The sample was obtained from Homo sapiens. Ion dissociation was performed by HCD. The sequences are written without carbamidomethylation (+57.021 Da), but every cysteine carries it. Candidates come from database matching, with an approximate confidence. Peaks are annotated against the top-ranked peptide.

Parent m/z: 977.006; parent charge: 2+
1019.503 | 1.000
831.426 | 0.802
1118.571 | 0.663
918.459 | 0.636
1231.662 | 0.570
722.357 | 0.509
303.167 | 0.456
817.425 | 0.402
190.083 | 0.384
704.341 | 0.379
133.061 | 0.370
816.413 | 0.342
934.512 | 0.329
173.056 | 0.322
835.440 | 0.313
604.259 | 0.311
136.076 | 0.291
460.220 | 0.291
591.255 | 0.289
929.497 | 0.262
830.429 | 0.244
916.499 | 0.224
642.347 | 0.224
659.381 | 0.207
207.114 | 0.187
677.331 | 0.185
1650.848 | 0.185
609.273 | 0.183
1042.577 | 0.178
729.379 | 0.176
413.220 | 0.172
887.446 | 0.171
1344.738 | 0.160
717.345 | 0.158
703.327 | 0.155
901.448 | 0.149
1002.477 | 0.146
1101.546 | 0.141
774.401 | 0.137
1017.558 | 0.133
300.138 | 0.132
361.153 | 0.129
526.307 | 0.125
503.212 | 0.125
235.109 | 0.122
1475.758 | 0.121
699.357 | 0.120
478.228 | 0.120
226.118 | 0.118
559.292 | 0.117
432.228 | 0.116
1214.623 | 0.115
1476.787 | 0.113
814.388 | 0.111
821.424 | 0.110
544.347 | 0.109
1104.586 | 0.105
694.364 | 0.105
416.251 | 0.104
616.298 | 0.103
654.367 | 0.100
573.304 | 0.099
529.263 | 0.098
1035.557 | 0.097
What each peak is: 133.061 y1 | 190.083 y2 | 303.167 y3 | 416.251 y4 | 544.347 y5 | 659.381 y6 | 774.401 y7 | 831.426 y8 | 918.459 y9 | 1019.503 y10 | 1118.571 y11 | 1231.662 y12 | 1344.738 y13 | 235.109 b2 | 478.228 b5 | 609.273 b6 | 722.357 b7 | 835.440 b8 | 934.512 b9 | 1035.557 b10 | 1650.848 b16 | 173.056 y2-NH3 | 642.347 y6-NH3 | 1002.477 y10-NH3 | 1101.546 y11-NH3 | 1214.623 y12-NH3 | 361.153 b4-H2O | 460.220 b5-H2O | 704.341 b7-H2O | 817.425 b8-H2O | 916.499 b9-H2O | 1104.586 b11-H2O | 207.114 a2 | 694.364 a7 | 136.076 imm Y
Best hit: AYGSVMILVTSGDDKLLGN (99%)
PTMs: none; Elemental formula: C85H141N21O29S; Share of listed intensity explained: 69%; Taxon: Homo sapiens; Stretches of unproven order: A1-Y2, G3-V5